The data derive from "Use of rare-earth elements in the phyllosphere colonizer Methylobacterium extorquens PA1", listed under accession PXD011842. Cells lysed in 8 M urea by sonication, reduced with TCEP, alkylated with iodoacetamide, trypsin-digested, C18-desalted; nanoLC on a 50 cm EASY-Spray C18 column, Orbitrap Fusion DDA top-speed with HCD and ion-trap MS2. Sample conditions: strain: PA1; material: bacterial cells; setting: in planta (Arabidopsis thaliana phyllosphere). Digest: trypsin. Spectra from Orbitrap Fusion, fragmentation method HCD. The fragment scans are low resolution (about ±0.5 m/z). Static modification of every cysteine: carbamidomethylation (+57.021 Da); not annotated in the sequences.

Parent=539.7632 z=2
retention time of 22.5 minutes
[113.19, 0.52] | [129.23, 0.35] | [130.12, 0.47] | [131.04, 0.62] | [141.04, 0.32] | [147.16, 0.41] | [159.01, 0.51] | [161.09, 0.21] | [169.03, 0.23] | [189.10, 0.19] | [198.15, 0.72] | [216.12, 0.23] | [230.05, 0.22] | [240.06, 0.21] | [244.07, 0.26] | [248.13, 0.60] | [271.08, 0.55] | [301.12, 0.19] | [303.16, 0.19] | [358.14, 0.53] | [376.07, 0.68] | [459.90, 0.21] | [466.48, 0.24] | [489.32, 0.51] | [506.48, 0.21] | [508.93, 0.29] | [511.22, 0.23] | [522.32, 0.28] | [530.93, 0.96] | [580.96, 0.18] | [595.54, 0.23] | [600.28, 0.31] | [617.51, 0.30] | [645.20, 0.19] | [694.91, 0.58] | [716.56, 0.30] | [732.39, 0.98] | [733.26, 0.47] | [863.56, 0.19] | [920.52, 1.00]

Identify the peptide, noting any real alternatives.
1) GTGMDQIQTK - firm

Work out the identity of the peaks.
920.52 y8, 732.39 y6, 530.93 precursor-H2O++, 198.15 b3-H2O, 376.07 y3, 131.04 a2, 248.13 y2, 489.32 y4, 159.01 b2, 733.26 y6 M+1, 147.16 y1, 129.23 y1-H2O, 141.04 b2-H2O, 617.51 y5, 511.22 y9++, 216.12 b3, 230.05 y2-H2O, 863.56 y7

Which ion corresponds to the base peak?
The ion at m/z 920.52 is y8, corresponding to the last 8 residues (GMDQIQTK), charge 1+.

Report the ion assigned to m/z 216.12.
The ion b3 gives the peak at m/z 216.12; it corresponds to the first 3 residues (GTG), charge 1+.

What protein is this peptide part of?
Photosynthetic reaction center cytochrome c subunit (KEC54_15395, A0AAX3W943), residues 40 to 49 (not unique: other genes encoding it, 2).

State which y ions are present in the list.
y1, y2, y3, y4, y5, y6, y7, y8 and y9.